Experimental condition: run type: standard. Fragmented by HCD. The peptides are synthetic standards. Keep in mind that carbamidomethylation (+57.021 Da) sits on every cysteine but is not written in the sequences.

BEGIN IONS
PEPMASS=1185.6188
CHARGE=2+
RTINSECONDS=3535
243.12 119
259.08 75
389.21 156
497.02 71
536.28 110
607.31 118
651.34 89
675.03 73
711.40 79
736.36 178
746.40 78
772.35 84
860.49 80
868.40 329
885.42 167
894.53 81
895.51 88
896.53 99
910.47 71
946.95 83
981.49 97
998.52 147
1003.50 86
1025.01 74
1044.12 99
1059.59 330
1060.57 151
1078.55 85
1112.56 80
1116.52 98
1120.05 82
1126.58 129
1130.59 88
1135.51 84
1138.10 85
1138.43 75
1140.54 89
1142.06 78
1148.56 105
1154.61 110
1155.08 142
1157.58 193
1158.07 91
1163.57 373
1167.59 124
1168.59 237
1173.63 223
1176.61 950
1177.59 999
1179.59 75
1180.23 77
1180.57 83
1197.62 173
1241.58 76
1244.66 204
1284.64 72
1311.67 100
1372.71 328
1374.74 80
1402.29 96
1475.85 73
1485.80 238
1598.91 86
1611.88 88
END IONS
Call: QGTLEDQIIQANPLLEAFGNAK
Assignment confidence: 0.90
Other contenders: none close
PTMs: none
Chemical formula: C104H168N28O35
Explained intensity: 45%
Precursor neutral mass: 2369.223 Da
Assignments: prec-H2O^2+ = 1176.61 | y10 = 1059.59 | b8-NH3 = 868.40 | y13 = 1372.71 | y14 = 1485.80 | y11 = 1173.63 | y12 = 1244.66 | y7 = 736.36 | b11 = 1197.62 | b8 = 885.42 | y4 = 389.21 | b9 = 998.52 | b10 = 1126.58 | y6 = 607.31 | y5 = 536.28 | b12 = 1311.67 | b9-NH3 = 981.49 | y15 = 1598.91 | b7 = 772.35 | b11-NH3 = 1180.57 | b11-H2O = 1179.59